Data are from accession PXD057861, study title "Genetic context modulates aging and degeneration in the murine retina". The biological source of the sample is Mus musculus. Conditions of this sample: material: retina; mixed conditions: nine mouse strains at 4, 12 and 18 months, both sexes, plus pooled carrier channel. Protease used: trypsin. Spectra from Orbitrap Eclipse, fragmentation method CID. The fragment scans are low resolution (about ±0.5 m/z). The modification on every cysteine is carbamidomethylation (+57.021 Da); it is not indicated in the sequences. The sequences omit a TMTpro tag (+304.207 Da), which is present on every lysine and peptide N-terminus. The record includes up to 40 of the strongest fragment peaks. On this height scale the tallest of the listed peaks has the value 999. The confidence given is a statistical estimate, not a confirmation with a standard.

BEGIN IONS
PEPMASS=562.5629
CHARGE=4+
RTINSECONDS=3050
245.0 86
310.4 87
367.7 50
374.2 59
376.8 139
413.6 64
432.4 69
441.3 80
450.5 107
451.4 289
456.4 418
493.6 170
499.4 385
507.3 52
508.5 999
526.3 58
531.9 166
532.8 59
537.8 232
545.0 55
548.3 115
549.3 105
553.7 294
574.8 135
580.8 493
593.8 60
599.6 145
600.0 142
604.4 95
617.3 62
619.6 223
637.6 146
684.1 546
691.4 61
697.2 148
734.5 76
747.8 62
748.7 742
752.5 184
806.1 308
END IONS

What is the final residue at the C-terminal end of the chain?
Lysine (K).

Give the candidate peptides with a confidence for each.
IDASKNEEDEGK (firm, 99%)

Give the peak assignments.
y2+ 508.5; b8++ 748.7; b7++ 684.1; b9++ 806.1; y1+ 451.4; b6++ 619.6; y4+ 752.5; y3+ 637.6; y4++ 376.8; b3+ 604.4; y5++ 441.3; y4-H2O+ 734.5; b4+ 691.4